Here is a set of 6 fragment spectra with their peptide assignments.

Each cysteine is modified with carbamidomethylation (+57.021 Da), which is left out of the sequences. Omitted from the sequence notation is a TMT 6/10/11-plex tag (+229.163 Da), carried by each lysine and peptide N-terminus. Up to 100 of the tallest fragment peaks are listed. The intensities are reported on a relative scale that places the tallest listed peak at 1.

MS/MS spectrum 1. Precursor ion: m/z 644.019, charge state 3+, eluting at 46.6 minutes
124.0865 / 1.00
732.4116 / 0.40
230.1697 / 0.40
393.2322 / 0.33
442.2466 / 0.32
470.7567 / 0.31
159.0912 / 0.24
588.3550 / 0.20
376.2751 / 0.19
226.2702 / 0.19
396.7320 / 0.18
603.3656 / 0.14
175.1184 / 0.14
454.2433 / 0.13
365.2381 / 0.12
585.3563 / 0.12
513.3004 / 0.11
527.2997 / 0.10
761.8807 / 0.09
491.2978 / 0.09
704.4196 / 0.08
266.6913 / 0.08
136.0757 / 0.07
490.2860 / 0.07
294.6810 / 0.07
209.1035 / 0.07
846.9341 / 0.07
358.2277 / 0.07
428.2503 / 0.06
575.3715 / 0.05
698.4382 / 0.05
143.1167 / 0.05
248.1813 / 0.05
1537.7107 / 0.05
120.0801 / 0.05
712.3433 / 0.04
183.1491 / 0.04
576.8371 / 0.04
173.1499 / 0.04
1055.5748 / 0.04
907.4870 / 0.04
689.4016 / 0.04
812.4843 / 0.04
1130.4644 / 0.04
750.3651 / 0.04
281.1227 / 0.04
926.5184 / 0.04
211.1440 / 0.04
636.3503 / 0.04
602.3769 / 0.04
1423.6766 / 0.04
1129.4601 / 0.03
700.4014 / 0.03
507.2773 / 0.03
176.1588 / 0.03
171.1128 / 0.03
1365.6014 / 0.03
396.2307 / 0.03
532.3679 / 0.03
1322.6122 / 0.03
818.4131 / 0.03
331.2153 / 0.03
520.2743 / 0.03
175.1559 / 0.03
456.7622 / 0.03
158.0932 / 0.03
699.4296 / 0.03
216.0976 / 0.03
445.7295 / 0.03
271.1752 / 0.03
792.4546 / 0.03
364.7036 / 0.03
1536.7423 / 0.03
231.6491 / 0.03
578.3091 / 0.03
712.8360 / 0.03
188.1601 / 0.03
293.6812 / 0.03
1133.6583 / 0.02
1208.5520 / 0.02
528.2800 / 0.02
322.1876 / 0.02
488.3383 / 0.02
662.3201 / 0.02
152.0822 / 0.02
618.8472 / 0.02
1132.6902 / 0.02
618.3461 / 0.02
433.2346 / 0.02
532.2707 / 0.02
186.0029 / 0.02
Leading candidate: QLNLNNEWTPDK (prob. 0.99)
Fragment ions: 376.2751 y1, 491.2978 y2, 588.3550 y3, 294.6810 y3(2+), 689.4016 y4, 358.2277 b1, 585.3563 b3, 698.4382 b4, 812.4843 b5, 926.5184 b6, 1055.5748 b7, 159.0912 immonium W, 230.1697 whole tag

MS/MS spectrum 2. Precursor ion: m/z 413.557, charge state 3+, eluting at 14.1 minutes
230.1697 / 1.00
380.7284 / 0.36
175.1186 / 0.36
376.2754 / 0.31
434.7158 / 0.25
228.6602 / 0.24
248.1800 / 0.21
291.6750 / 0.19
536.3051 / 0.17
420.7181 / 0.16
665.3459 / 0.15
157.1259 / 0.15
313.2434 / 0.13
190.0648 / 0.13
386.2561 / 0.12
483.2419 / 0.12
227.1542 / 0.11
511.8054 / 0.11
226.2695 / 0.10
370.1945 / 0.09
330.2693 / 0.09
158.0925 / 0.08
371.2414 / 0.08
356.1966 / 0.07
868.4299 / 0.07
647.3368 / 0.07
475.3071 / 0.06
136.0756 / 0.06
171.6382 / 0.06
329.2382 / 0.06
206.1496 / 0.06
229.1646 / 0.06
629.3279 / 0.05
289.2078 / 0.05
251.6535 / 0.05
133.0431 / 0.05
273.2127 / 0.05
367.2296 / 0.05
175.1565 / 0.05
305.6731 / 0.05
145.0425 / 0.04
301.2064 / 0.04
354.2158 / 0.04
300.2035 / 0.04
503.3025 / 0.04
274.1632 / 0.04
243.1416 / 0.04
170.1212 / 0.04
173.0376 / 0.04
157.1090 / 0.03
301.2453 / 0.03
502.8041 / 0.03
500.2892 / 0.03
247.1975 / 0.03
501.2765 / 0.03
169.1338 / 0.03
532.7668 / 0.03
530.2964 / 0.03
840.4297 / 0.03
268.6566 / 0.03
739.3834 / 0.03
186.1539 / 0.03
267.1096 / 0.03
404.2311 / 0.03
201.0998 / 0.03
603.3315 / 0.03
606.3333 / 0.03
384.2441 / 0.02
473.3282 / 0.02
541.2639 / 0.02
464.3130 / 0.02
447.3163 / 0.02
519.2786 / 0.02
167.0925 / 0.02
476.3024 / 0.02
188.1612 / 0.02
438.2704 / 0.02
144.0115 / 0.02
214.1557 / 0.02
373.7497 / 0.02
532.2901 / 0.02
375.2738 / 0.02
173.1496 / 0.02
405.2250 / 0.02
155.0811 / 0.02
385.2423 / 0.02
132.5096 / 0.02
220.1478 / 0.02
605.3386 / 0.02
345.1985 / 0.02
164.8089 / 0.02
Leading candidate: EPPGEEPVR (prob. 0.90)
Fragment ions: 175.1186 y1, 371.2414 y3, 500.2892 y4, 629.3279 y5, 739.3834 b5, 868.4299 b6, 157.1090 y1-H2O, 158.0925 y1-NH3, 354.2158 y3-NH3, 840.4297 a6, 230.1697 whole tag

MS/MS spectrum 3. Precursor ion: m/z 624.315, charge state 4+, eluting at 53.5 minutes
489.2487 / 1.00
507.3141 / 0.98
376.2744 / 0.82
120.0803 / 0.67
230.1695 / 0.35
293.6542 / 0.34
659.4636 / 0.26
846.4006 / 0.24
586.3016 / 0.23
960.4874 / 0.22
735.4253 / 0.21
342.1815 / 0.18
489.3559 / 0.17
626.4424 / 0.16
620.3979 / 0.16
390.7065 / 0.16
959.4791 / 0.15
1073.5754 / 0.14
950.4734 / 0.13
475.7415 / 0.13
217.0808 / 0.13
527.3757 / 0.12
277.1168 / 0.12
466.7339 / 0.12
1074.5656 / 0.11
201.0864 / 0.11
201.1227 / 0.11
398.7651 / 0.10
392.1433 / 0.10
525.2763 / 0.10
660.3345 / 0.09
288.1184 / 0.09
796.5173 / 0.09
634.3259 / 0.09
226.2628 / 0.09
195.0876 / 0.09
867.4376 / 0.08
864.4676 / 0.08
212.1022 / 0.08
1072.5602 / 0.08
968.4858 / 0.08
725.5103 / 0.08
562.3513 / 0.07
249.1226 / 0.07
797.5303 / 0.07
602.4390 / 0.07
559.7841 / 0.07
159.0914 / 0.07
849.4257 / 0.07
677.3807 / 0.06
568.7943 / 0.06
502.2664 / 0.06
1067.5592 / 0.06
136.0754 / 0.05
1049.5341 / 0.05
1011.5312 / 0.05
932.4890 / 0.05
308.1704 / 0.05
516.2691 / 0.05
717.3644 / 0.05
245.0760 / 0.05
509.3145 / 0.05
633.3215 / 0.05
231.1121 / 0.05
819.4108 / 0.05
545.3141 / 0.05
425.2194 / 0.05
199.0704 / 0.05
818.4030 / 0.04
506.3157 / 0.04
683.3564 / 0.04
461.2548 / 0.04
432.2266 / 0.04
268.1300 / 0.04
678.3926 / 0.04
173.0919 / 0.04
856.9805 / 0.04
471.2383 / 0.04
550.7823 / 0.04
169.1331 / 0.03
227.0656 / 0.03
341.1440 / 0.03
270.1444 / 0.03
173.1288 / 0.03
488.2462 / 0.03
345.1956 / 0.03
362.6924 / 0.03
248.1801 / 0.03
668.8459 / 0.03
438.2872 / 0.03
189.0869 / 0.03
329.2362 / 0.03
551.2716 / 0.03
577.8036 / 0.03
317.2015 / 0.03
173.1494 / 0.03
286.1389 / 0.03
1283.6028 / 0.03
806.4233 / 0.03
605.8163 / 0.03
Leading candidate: DSGPPPSTVSEAEFEDIMK (prob. 0.99)
Fragment ions: 376.2744 y1, 507.3141 y2, 620.3979 y3, 735.4253 y4, 864.4676 y5, 1011.5312 y6, 345.1956 b1, 432.2266 b2, 489.2487 b3, 586.3016 b4, 683.3564 b5, 867.4376 b7, 968.4858 b8, 1067.5592 b9, 471.2383 b3-H2O, 849.4257 b7-H2O, 950.4734 b8-H2O, 1049.5341 b9-H2O, 317.2015 a1, 461.2548 a3, 173.0919 int EA-CO, 173.1288 int TV-CO, 189.0869 int ST, 199.0704 int SE-H2O, 201.0864 int EA, 201.1227 int TV, 217.0808 int SE, 227.0656 int ED-H2O, 245.0760 int ED, 249.1226 int EF-CO, 268.1300 int PST-H2O, 277.1168 int EF, 286.1389 int PST, 288.1184 int SEA, 392.1433 int FED, 120.0803 immonium F, 230.1695 whole tag

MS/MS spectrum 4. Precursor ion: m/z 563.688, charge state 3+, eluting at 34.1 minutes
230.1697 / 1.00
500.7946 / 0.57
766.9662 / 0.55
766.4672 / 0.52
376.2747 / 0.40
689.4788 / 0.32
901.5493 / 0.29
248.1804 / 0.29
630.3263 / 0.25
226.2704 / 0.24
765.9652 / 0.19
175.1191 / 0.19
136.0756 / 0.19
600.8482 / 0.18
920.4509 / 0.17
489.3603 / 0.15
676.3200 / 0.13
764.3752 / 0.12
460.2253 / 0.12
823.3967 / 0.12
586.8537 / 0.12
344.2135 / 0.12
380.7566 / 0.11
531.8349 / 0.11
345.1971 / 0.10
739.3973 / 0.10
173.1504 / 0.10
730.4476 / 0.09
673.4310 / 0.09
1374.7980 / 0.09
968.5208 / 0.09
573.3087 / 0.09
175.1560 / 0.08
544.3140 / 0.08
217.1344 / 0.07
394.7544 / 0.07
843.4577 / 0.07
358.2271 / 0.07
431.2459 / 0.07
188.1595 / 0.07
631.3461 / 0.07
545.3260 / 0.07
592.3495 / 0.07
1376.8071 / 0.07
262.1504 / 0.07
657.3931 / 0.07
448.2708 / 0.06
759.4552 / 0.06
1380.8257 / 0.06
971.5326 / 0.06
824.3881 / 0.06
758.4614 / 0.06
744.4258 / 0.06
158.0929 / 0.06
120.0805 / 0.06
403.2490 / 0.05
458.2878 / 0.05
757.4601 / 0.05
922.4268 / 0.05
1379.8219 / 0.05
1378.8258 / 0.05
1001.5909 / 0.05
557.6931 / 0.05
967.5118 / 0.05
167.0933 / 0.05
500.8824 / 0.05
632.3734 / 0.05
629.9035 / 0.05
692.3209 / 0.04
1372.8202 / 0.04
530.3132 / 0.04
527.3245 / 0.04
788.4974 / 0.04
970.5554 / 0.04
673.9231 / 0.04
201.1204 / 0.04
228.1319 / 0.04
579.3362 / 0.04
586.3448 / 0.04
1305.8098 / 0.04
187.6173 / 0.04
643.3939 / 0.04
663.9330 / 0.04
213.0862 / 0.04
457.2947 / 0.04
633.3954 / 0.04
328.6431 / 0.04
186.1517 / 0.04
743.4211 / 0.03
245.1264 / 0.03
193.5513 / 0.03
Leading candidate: NSKPDSLLK (prob. 0.99)
Fragment ions: 376.2747 y1, 489.3603 y2, 689.4788 y4, 901.5493 y6, 629.9035 y7(2+), 673.4310 y8(2+), 344.2135 b1, 431.2459 b2, 788.4974 b3, 394.7544 b3(2+), 500.7946 b5(2+), 544.3140 b6(2+), 600.8482 b7(2+), 657.3931 b8(2+), 592.3495 b7-NH3(2+), 403.2490 a2, 557.6931 prec-H2O(3+), 230.1697 whole tag

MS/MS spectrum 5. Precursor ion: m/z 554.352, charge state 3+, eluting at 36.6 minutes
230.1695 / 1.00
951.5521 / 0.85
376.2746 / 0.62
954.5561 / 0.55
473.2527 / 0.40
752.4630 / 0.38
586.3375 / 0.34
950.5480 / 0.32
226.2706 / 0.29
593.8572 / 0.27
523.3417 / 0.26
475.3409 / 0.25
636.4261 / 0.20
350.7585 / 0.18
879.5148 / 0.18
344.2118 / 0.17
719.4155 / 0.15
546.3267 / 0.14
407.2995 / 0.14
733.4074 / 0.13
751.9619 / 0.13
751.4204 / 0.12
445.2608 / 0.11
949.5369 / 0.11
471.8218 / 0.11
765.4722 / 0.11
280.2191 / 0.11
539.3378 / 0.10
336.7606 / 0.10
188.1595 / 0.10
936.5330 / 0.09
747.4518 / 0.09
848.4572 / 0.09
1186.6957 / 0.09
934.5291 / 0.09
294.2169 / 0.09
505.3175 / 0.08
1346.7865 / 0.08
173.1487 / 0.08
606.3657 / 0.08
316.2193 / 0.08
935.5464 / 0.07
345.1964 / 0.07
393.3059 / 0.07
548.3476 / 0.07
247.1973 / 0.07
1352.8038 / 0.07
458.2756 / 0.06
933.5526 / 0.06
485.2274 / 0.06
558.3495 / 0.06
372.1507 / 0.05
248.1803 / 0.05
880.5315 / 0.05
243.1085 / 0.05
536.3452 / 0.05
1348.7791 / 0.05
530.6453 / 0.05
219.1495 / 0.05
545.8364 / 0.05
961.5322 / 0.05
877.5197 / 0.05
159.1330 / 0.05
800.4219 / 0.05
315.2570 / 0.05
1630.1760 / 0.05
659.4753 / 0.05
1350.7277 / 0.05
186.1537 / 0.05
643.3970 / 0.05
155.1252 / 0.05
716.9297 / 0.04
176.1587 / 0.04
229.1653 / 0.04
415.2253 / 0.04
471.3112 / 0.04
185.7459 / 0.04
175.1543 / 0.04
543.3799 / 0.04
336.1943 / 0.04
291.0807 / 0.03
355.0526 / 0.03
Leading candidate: KLLEEDVK (prob. 0.99)
Fragment ions: 376.2746 y1, 475.3409 y2, 719.4155 y4, 848.4572 y5, 961.5322 y6, 294.2169 b1(2+), 350.7585 b2(2+), 407.2995 b3(2+), 471.8218 b4(2+), 536.3452 b5(2+), 1186.6957 b6, 593.8572 b6(2+), 643.3970 b7(2+), 548.3476 prec-H2O(3+), 230.1695 whole tag

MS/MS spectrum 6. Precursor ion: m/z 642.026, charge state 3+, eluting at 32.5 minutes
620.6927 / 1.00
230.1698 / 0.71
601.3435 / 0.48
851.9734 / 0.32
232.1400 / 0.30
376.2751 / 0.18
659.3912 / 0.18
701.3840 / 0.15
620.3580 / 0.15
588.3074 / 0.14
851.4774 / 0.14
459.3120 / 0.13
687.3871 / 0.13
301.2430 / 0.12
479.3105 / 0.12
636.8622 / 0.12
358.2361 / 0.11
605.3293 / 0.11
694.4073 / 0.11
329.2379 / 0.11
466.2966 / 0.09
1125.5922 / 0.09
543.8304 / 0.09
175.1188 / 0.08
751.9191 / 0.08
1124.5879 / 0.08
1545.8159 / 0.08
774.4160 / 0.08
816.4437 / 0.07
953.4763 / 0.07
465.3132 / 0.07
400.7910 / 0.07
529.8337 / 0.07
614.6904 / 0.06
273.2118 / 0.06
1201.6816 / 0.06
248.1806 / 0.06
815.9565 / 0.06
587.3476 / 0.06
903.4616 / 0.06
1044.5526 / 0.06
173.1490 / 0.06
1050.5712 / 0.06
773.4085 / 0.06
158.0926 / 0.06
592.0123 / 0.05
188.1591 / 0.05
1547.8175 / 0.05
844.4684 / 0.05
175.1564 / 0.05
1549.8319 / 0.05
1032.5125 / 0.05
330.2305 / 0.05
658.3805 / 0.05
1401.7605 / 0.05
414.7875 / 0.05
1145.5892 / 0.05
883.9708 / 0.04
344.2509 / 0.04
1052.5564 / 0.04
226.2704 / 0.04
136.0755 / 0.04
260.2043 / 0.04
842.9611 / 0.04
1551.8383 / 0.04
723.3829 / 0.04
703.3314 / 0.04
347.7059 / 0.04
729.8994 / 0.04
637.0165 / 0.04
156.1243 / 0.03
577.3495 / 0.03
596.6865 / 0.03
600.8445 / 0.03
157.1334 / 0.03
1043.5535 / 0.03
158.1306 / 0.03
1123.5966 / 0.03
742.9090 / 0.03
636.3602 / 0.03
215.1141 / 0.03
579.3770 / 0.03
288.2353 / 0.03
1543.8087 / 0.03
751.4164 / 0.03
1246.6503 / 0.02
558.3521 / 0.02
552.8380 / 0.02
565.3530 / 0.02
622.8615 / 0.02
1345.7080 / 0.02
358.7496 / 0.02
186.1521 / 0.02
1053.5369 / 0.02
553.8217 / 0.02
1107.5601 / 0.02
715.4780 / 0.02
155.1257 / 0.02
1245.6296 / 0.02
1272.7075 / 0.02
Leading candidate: QKLEEDAEM[Oxidation]K (prob. 0.99)
Fragment ions: 376.2751 y1, 723.3829 y4, 715.4780 b2, 414.7875 b3(2+), 479.3105 b4(2+), 543.8304 b5(2+), 1201.6816 b6, 601.3435 b6(2+), 1272.7075 b7, 636.8622 b7(2+), 1401.7605 b8, 701.3840 b8(2+), 459.3120 y2-CH4SO, 659.3912 y4-CH4SO, 774.4160 y5-CH4SO, 903.4616 y6-CH4SO, 1145.5892 y8-CH4SO, 330.2305 a1, 620.6927 prec-CH4SO(3+), 230.1698 whole tag

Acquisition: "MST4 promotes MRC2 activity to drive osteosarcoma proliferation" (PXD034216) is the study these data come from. Species of origin: Homo sapiens. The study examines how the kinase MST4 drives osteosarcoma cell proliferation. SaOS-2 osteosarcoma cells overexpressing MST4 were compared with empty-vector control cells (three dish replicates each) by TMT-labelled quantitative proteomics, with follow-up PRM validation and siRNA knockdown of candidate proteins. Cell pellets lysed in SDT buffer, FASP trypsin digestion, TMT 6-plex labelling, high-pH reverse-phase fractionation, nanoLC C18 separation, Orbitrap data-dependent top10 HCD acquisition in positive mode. Experimental condition: strain: SaOS-2; material: osteosarcoma cells; tmt mix: MST4 overexpression and empty vector control, three replicates each. Cleavage enzyme: trypsin. Instrument: Orbitrap Fusion; fragmentation: HCD.